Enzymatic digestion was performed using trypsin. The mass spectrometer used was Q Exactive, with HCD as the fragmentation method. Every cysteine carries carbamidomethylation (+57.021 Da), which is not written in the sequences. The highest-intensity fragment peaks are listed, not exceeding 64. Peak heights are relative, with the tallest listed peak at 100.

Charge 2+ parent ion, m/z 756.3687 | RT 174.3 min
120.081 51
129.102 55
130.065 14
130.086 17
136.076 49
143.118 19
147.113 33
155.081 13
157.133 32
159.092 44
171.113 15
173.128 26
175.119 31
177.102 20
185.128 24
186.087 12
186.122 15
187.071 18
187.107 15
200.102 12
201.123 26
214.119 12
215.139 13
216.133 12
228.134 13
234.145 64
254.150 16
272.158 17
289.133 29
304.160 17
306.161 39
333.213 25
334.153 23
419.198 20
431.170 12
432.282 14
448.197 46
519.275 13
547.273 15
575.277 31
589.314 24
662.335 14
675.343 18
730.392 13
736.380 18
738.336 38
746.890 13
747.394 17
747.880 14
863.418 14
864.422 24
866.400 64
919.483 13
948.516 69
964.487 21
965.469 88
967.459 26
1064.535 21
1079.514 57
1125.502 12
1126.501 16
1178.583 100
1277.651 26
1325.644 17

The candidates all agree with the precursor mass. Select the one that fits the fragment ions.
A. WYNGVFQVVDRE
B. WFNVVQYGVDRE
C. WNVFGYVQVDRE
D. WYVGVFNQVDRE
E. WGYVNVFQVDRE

B
Matched b and y ions stand at 2 for A, 11 for B, 4 for C, 2 for D and 2 for E.

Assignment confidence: very strong, 99%
Peaks accounted for: 304.16: y2, 575.28: y5, 738.34: y6, 866.40: y7, 965.47: y8, 1064.54: y9, 1178.58: y10, 1325.64: y11, 334.15: b2, 448.20: b3, 547.27: b4, 431.17: b3-NH3, 306.16: a2, 120.08: imm(F), 136.08: imm(Y), 159.09: imm(W)